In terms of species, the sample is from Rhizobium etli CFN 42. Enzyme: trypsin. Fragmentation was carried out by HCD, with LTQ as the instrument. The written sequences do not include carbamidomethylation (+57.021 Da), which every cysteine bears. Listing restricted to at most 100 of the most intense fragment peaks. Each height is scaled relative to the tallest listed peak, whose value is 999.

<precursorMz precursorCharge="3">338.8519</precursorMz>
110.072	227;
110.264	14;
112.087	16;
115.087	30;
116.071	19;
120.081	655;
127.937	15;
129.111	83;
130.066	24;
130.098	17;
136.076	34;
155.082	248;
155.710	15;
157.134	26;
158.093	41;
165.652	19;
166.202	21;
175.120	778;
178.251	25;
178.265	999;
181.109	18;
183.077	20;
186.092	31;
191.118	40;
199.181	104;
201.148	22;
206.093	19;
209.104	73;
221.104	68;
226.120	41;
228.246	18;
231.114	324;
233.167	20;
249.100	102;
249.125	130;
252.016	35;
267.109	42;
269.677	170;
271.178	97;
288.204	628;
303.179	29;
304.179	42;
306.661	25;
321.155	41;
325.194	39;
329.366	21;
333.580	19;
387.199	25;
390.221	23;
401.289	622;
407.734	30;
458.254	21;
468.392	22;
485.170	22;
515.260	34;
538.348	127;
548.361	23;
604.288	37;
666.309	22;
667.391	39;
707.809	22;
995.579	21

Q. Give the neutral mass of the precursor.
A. 1013.534 Da [(m/z − 1.00728) × 3].

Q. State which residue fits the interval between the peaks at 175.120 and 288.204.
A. That is a gap of 113.084, so it matches leucine or isoleucine (L/I) (residue mass 113.084).

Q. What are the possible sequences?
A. EAFEHLLR
Est. probability: 0.99

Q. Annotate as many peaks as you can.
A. {"y1": 175.120, "y2": 288.204, "y3": 401.289, "y3++": 201.148, "y4": 538.348, "y4++": 269.677, "y5": 667.391, "y6++": 407.734, "y1-NH3": 158.093, "y2-NH3": 271.178, "y5-H2O++": 325.194, "b2-H2O": 183.077, "int. EH-H2O": 249.100, "int. EH": 267.109, "Imm-H": 110.072, "Imm-R-NH3": 112.087, "Imm-F": 120.081}

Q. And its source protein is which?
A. histidine kinase (RHE_PF00264, Q2JZ32), residues 38 to 45.

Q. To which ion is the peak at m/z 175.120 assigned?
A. m/z 175.120 is due to y1, that is, the last residue (R), charge 1+.

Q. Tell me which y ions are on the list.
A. y1, y2, y3, y4, y5 and y6.

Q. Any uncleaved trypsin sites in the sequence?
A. Missed cleavages: none.